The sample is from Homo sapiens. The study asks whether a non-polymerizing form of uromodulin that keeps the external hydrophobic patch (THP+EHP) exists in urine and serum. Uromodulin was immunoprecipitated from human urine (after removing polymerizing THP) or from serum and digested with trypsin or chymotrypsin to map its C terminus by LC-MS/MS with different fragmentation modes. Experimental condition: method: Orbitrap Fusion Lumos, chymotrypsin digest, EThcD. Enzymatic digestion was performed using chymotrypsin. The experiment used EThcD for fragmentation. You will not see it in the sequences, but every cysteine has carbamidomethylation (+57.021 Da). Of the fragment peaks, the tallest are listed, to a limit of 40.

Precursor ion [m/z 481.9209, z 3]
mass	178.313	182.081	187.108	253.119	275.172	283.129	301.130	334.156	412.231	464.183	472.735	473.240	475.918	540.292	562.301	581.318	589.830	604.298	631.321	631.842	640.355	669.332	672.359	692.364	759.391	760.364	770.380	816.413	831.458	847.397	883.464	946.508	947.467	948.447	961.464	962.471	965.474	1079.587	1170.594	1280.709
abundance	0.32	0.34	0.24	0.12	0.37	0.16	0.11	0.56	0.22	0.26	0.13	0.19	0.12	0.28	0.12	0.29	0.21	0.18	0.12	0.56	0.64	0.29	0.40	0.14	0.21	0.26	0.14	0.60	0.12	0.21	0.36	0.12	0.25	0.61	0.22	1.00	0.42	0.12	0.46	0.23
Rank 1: KEHQETIVPVTY, probability 0.99
Modified residues: none
Elemental formula: C65H102N16O21
Calculated monoisotopic mass: 1442.7405 Da
Mass error: +0.2 ppm
Share of listed intensity explained: 40%
Bonds covered: 9 of 11
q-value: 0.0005
Source protein: Arylsulfatase F (ARSF, P54793)
Order not shown by the fragments: K1-E2, V8-P9
Peak annotations: 182.081 y1, 275.172 c2, 283.129 y2, 412.231 c3, 475.918 p-H2O^3, 540.292 c4, 562.301 z5, 581.318 b10^2, 589.830 c10^2, 631.842 b11^2, 640.355 c11^2, 669.332 c5, 770.380 c6, 883.464 c7, 1079.587 c9, 1170.594 z10